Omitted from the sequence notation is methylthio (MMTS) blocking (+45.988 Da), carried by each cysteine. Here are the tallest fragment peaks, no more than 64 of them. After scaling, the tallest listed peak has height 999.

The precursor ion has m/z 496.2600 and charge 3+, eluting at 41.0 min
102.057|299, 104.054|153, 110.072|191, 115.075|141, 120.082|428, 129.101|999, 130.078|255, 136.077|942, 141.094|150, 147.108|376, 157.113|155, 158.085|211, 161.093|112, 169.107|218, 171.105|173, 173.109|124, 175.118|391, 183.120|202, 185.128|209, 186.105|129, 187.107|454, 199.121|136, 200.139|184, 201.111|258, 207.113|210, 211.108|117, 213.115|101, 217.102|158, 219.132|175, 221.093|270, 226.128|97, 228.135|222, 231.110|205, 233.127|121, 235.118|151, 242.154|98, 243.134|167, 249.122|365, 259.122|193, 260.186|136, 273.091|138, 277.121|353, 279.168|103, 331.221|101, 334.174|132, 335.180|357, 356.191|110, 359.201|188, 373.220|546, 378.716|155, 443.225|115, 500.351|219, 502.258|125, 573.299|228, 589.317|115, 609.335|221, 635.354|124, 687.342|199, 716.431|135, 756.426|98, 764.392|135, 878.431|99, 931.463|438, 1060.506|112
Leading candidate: INAKEPFNAEPTR
Conf.: 99%
Monoisotopic mass: 1485.7576 Da
Explained intensity: 23%
Cleavages seen: 8 of 12
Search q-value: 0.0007
Precursor neutral mass: 1485.758 Da
Order not shown by the fragments: I1-N2, A3-K4, P6-F7, P11-T12
Peak annotations:
imm(F)	120.08
y1	175.12
a2	200.14
b2-17	211.11
b2	228.14
y3-17	356.19
y3	373.22
internal NAKE	443.23
y4	502.26
y5	573.30
b6-18	635.35
y6	687.34
y8	931.46
y9	1060.51

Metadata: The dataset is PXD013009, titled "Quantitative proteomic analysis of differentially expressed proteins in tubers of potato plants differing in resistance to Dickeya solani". Source organism: Solanum tuberosum. The study compares tuber proteomes of potato cultivars and diploid Solanum hybrid clones that are highly resistant or susceptible to the soft-rot bacterium Dickeya solani. Tubers were wounded and inoculated with bacteria, mock-inoculated with water, or left intact, and sampled 8 hours later for label-free proteomics. Sample conditions: material: tuber tissue. Peptides were produced with trypsin as the protease. The experiment used Q Exactive as its mass spectrometer.